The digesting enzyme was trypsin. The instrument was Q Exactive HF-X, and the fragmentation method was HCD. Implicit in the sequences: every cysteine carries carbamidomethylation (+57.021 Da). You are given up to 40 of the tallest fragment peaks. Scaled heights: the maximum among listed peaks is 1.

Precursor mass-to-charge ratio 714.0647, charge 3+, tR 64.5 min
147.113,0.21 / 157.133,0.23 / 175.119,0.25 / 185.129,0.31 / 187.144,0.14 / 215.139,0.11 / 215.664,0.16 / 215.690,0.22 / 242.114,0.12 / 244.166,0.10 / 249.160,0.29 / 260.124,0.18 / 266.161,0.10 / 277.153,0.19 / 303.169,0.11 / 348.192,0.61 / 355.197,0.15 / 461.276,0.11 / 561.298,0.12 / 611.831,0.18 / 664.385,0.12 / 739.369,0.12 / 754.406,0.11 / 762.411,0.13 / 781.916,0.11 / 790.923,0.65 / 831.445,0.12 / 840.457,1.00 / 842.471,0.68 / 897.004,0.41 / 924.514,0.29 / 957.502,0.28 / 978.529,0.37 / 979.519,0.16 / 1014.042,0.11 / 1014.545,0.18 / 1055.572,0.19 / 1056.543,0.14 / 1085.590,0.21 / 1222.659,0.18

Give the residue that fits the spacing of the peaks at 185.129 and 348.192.
The two peaks differ by 163.063; this matches tyrosine (Y), residue mass 163.063.

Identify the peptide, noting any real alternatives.
LAYLVGTSIHKDPALALSDR
Match confidence: almost certain

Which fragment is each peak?
840.457 -> y16^2, 842.471 -> y8, 790.923 -> y15^2, 348.192 -> b3, 897.004 -> y17^2, 978.529 -> y18^2, 185.129 -> b2, 249.160 -> int YL-28, 957.502 -> y9, 175.119 -> y1, 157.133 -> a2, 1085.590 -> y10, 277.153 -> int YL, 1222.659 -> y11, 611.831 -> y11^2, 1014.545 -> y19^2 13C, 762.411 -> y14^2, 561.298 -> y5, 831.445 -> y16-18^2, 781.916 -> y15-18^2, 461.276 -> b4, 1014.042 -> y19^2, 266.161 -> int HK

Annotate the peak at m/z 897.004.
For m/z 897.004, the assignment is y17^2: the last 17 residues (LVGTSIHKDPALALSDR), charge 2+.